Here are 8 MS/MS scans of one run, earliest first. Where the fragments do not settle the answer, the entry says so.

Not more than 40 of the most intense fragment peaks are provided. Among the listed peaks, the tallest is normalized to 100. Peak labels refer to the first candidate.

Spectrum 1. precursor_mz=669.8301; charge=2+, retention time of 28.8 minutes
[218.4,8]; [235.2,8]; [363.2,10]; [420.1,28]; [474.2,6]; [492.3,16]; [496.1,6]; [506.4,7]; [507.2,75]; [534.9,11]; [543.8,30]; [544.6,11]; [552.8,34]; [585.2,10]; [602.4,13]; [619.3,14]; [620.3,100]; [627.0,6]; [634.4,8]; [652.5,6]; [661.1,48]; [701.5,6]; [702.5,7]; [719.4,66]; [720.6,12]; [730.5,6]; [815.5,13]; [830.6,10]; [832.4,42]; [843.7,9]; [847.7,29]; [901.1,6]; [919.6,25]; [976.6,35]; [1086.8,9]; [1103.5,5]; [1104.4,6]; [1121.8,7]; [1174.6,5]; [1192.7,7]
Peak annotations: y_2 = 218.4 | y_4 = 420.1 | y_5 = 507.2 | y_7 = 719.4 | y_8 = 847.7 | y_9 = 976.6 | y_10++ = 552.8 | y_11++ = 634.4 | b_2 = 235.2 | b_3 = 363.2 | b_4 = 492.3 | b_7 = 832.4 | b_8 = 919.6 | b_11 = 1192.7 | y_8-NH3 = 830.6 | y_10-H2O++ = 543.8 | b_4-H2O = 474.2 | b_7-NH3 = 815.5 | b_10-H2O = 1103.5 | b_11-H2O = 1174.6 | b_5-H2O or y_6-H2O = 602.4 | y_6 or b_5 = 620.3 | precursor-H2O++ = 661.1 | y_7 isotope = 720.6
Candidate: AYQEQVLSN[Deamidated]SAK
Est. probability: 0.90

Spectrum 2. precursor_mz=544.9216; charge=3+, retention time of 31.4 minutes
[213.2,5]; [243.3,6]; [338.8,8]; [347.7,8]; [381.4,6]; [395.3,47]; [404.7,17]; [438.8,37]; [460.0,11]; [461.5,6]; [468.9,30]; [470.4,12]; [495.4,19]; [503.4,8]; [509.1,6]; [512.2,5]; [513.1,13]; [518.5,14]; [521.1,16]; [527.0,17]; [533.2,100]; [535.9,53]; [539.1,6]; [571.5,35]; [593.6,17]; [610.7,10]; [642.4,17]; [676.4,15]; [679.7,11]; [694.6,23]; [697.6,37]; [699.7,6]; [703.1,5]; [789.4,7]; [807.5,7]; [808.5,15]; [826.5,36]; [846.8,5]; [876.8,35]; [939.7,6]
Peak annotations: y_4 = 495.4 | y_5 = 610.7 | y_6 = 697.6 | y_7 = 826.5 | y_8 = 939.7 | y_8++ = 470.4 | y_9++ = 521.1 | b_6 = 593.6 | b_7 = 694.6 | b_8 = 807.5 | b_8++ = 404.7 | b_9++ = 468.9 | y_6-H2O = 679.7 | y_8-H2O++ = 461.5 | b_7-H2O++ = 338.8 | b_9-H2O++ = 460.0 | b_10-H2O++ = 503.4 | b_13-H2O++ = 699.7
Candidate: HTPEGATLESDW[Trp->Kynurenin]SAK
Est. probability: 0.40

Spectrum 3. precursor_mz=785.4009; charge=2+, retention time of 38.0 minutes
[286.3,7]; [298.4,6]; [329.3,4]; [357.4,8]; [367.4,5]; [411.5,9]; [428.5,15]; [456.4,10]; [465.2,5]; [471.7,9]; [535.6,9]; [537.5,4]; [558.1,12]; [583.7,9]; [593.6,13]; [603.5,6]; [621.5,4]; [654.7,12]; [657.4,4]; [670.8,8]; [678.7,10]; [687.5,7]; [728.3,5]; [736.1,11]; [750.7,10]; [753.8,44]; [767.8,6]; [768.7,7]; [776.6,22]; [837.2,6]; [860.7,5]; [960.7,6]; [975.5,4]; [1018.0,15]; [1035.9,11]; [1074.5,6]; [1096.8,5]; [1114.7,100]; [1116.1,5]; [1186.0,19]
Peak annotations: y_8 = 750.7 | y_10 = 960.7 | y_12 = 1114.7 | y_12++ = 558.1 | y_13 = 1186.0 | y_15++ = 678.7 | y_16++ = 736.1 | b_5 = 456.4 | b_12 = 1035.9 | y_12-H2O = 1096.8 | b_4-H2O = 367.4 | b_10-NH3 = 860.7 | a_4 = 357.4 | a_5 = 428.5 | y_5 or b_6-H2O = 535.6 | b_7-NH3 or y_13++ = 593.6 | y_11 or b_12-H2O = 1018.0 | precursor-H2O++ = 776.6
Candidate: VN[Deamidated]GIAPGPIGGTPGM[Oxidation]SK
Est. probability: 0.85
Runners-up: VN[Deamidated]GIAPGPIGGTP[Oxidation]GMSK - 0.05

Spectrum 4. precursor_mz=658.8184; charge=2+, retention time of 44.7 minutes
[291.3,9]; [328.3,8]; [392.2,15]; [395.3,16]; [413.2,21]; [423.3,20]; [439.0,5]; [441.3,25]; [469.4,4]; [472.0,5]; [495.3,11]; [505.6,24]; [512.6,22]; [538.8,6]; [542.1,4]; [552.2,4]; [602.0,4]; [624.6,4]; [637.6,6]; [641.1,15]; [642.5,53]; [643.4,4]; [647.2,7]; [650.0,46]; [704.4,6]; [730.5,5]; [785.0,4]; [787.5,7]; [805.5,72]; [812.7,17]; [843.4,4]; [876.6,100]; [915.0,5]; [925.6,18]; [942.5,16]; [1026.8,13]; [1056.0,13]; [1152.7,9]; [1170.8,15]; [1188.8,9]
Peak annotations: y_3 = 291.3 | y_4 = 392.2 | y_5 = 505.6 | y_6 = 642.5 | y_7 = 805.5 | y_8 = 876.6 | y_8++ = 439.0 | y_10++ = 538.8 | b_3 = 328.3 | b_4 = 441.3 | b_5 = 512.6 | b_7 = 812.7 | b_8 = 925.6 | b_9 = 1026.8 | b_11 = 1170.8 | y_6-H2O = 624.6 | y_7-H2O = 787.5 | b_4-H2O = 423.3 | b_11-H2O = 1152.7 | a_4 = 413.2 | y_9++ or b_5-NH3 = 495.3 | precursor-H2O++ = 650.0 | y_6 isotope = 643.4
Candidate: C[Pyro-carbamidomethyl]PSIAYHLTGSK
Est. probability: 0.75

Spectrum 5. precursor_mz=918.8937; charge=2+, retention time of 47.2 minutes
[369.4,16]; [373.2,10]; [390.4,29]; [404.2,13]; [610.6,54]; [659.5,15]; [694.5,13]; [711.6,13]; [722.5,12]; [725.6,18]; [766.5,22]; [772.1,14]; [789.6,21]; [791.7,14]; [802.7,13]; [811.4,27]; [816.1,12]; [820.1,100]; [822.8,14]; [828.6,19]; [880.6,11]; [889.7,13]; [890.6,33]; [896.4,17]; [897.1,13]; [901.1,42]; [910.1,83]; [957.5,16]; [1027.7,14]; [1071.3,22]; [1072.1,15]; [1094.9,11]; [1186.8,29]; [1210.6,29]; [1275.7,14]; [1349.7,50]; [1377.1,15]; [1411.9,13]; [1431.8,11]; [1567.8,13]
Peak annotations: none
Candidate: no reliable match

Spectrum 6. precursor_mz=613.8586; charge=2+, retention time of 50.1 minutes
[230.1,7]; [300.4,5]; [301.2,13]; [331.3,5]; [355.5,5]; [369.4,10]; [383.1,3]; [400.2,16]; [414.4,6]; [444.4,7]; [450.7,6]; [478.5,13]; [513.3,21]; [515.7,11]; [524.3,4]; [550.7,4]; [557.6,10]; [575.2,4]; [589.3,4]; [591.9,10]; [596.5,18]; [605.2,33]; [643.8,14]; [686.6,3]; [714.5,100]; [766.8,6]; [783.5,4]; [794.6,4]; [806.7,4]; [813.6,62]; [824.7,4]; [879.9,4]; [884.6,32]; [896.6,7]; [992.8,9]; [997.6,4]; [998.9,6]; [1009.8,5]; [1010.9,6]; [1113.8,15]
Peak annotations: y_3 = 331.3 | y_4 = 444.4 | y_5 = 515.7 | y_6 = 643.8 | y_7 = 714.5 | y_8 = 813.6 | y_9 = 884.6 | y_11 = 1113.8 | y_11++ = 557.6 | b_4 = 414.4 | b_5 = 513.3 | b_8 = 783.5 | b_9 = 896.6 | b_10 = 1009.8 | b_10-NH3 = 992.8 | precursor-H2O++ = 605.2
Candidate: IN[Deamidated]NAVAQALLAK
Est. probability: 0.85
Runners-up: INN[Deamidated]AVAQALLAK - 0.10

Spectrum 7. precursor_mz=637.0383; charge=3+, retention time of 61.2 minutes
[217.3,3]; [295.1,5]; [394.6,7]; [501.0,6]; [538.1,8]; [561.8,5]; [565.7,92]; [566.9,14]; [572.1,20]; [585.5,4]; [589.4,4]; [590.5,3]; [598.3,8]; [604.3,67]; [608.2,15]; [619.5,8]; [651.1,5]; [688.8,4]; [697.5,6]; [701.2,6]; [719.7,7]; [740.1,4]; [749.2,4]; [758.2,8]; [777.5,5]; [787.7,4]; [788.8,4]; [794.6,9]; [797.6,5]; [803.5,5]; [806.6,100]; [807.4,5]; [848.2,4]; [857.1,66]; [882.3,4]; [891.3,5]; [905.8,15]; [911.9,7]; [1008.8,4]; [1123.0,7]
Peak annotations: y_13++ = 701.2 | y_14++ = 758.2 | y_15++ = 806.6 | y_15+++ = 538.1 | y_16++ = 857.1 | y_17++ = 905.8 | y_17+++ = 604.3 | b_8 = 794.6 | b_17++ = 882.3 | y_15-H2O++ = 797.6 | y_16-H2O+++ = 565.7 | y_17-H2O+++ = 598.3 | b_8-NH3 = 777.5 | y_16+++ or y_5-H2O = 572.1 | b_6 or y_11++ = 608.2
Candidate: VPTPNVSVVDLVVQ[Deamidated]VSKK
Est. probability: 0.30
Runners-up: VPTPN[Deamidated]VSVVDLVVQVSKK - 0.10

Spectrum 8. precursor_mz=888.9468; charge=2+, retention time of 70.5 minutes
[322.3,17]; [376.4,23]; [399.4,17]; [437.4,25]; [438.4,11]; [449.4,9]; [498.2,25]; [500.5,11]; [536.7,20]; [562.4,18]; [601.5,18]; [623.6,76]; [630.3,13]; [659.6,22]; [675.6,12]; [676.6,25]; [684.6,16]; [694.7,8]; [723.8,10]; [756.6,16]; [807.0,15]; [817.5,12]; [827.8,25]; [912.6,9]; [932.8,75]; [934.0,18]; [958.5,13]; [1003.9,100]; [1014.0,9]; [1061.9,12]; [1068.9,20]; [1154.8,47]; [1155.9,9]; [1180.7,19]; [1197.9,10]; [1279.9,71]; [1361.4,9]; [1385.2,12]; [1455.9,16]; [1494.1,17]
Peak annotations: y_2 = 322.3 | y_3 = 437.4 | y_4 = 536.7 | y_5 = 623.6 | y_8 = 932.8 | y_9 = 1061.9 | y_11 = 1279.9 | y_13 = 1494.1 | b_4 = 399.4 | b_6 = 601.5 | b_11 = 1154.8 | b_14 = 1455.9 | y_8 isotope = 934.0 | b_11 isotope = 1155.9
Candidate: GILDVCDEPLVSVDFR
Est. probability: 0.99

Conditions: The specimen is from Arabidopsis thaliana. Experimental condition: material: plasma membrane fraction, GFP-trap co-immunoprecipitate. Digestion was done with trypsin. Instrument: LTQ Orbitrap Elite, CID. Fragment masses are of low resolution, good to about 0.5 m/z.